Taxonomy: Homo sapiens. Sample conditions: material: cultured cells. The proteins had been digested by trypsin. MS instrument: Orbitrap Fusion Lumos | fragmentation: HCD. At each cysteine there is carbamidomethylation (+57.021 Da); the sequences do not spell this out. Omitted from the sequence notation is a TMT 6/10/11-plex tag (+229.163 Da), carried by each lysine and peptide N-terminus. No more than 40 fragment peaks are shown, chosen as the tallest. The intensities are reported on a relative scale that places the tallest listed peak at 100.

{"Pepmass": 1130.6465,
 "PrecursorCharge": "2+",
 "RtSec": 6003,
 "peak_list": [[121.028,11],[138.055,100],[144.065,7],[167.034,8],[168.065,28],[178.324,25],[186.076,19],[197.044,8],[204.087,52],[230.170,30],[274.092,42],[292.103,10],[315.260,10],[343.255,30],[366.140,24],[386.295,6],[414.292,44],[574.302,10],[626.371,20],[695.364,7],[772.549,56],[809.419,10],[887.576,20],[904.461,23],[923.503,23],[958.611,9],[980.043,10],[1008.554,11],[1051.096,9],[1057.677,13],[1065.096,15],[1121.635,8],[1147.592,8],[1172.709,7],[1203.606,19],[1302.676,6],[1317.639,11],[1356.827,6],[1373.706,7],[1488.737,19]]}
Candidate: LAPDYDALDVAN[Deamidated]KIGII (confident)
Mods: deamidation on N12; Precursor error: +0.7 ppm; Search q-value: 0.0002; Neutral mass: 2259.278 Da
Fragment annotation: {"whole tag": 230.17, "a(1)": 315.26, "b(1)": 343.26, "a(2)": 386.30, "b(2)": 414.29, "b(4)": 626.37, "y(5)": 772.55, "y(6)": 887.58, "b(6)": 904.46, "b(13)^2": 923.50, "y(7)": 958.61, "b(14)^2": 980.04, "b(15)^2": 1008.55, "y(8)": 1057.68, "b(16)^2": 1065.10, "p-18^2": 1121.64, "y(9)": 1172.71, "b(9)": 1203.61, "b(10)": 1302.68, "y(11)": 1356.83, "b(11)": 1373.71, "b(12)": 1488.74}